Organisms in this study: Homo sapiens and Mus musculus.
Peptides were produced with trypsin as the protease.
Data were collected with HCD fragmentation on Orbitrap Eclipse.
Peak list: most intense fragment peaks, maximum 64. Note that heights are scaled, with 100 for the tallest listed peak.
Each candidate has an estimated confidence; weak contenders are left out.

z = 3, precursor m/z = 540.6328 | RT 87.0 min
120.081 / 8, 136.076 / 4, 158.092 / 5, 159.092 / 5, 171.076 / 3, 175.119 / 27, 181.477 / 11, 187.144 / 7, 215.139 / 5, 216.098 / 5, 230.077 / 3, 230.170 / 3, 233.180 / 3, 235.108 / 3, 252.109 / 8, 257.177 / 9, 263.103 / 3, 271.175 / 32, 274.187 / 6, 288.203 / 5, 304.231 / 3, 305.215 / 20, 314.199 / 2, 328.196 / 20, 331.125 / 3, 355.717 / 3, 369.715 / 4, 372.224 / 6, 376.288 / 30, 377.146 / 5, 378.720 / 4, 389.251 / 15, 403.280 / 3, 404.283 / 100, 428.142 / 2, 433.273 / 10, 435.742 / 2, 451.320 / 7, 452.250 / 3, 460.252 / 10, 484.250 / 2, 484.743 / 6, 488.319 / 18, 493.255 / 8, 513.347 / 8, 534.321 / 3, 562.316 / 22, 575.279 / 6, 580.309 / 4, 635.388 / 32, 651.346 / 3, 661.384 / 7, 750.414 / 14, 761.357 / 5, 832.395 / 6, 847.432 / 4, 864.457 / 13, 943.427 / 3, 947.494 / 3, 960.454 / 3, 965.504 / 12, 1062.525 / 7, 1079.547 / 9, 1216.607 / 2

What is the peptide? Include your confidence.
1. (+304.21)-VHNTNDFVTLR, probability 0.99

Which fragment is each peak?
b1 404.283, b2^2 271.175, y5 635.388, a1 376.288, y1 175.119, b3^2 328.196, intact tag 305.215, y4 488.319, y3 389.251, y6 750.414, y7 864.457, y8 965.504, y9 1079.547, int(HN) 252.109, b6^2 493.255, a2 513.347, imm F 120.081, int(TL-CO) 187.144, y9-NH3 1062.525, b6-NH3^2 484.743, y3-NH3 372.224, int(TL) 215.139, y1-NH3 158.092, int(NDF) 377.146, int(NT) 216.098, y2 288.203, b4-H2O^2 369.715, y7-NH3 847.432, b4^2 378.720, int(TND) 331.125, int(DF-CO) 235.108, int(DF) 263.103, int(ND) 230.077, y8-H2O 947.494, y10 1216.607, b6-H2O^2 484.250, b5^2 435.742